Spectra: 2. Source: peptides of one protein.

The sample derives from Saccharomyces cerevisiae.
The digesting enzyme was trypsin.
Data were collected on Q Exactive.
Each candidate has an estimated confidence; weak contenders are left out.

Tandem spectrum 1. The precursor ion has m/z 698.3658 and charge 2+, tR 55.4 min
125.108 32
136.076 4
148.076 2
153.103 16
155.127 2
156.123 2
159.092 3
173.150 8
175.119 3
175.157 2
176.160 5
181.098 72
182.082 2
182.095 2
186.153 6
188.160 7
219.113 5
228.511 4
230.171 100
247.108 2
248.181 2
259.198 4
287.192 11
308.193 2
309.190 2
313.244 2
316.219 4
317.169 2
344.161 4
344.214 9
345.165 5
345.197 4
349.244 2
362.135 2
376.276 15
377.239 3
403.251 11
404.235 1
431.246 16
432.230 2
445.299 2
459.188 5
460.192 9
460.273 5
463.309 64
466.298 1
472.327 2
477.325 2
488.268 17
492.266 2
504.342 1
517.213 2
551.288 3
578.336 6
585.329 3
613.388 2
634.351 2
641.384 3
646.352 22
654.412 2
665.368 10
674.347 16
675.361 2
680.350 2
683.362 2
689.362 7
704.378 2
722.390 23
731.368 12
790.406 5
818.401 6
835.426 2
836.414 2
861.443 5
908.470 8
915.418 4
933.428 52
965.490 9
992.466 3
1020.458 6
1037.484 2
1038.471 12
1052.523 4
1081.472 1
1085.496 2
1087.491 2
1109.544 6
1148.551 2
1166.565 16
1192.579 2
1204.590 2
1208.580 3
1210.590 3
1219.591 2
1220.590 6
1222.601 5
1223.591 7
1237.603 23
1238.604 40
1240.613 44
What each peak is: 159.092: imm W, 230.171: whole tag, 259.198: a(1), 287.192: b(1), 316.219: a(2), 344.214: b(2), 376.276: y(1), 403.251: a(3), 431.246: b(3), 445.299: y(2)-H2O, 460.273: a(4), 463.309: y(2), 488.268: b(4), 578.336: y(3), 646.352: a(5), 665.368: y(4), 674.347: b(5), 689.362: prec-H2O^2, 704.378: y(5)-H2O, 722.390: y(5), 731.368: b(6), 790.406: a(7), 818.401: b(7), 908.470: y(6), 915.418: b(8)-H2O, 933.428: b(8), 965.490: y(7), 992.466: a(9), 1020.458: b(9), 1052.523: y(8), 1109.544: y(9)
Peptide candidates: {"(+229.16)-GGSGWGSDSK(+229.16)": "near certain, 99%"}

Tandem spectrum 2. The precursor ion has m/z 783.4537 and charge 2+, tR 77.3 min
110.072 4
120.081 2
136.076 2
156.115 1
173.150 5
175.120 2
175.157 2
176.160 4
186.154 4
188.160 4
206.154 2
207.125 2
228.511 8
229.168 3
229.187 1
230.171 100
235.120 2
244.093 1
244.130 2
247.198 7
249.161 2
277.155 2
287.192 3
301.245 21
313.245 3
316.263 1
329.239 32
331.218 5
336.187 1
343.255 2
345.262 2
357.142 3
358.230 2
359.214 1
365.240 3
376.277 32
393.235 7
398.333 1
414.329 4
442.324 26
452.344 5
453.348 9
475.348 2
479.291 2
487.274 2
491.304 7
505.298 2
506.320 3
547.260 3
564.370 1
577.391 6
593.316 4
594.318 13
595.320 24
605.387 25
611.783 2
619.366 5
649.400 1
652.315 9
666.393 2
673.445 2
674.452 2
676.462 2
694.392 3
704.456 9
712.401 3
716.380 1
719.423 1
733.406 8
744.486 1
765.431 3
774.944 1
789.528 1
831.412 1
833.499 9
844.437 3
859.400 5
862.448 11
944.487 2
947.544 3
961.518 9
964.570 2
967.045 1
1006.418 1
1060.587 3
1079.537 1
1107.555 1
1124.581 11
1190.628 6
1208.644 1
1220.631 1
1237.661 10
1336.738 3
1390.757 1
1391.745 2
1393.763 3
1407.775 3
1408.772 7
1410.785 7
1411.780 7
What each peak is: 136.076: imm Y, 230.171: whole tag, 244.093: int(EN), 249.161: int(LY-CO), 277.155: int(LY), 301.245: a(1), 329.239: b(1), 376.277: y(1), 414.329: a(2), 442.324: b(2), 491.304: y(2), 577.391: a(3), 605.387: b(3), 619.366: y(3), 676.462: a(4), 704.456: b(4), 716.380: y(4)-NH3, 733.406: y(4), 774.944: prec-NH3^2, 833.499: b(5), 844.437: y(5)-H2O, 862.448: y(5), 944.487: y(6)-NH3, 947.544: b(6), 961.518: y(6), 1107.555: y(7)-NH3, 1124.581: y(7), 1190.628: b(8), 1220.631: y(8)-NH3, 1237.661: y(8)
Peptide candidates: {"(+229.16)-VLYVENQDK(+229.16)": "near certain, 99%"}

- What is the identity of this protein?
  ATP-dependent RNA helicase DED1 (DED1, P06634).

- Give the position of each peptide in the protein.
  VLYVENQDK (378-386), GGSGWGSDSK (579-588).

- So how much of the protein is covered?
  Together they cover 19 out of 604 residues (3%).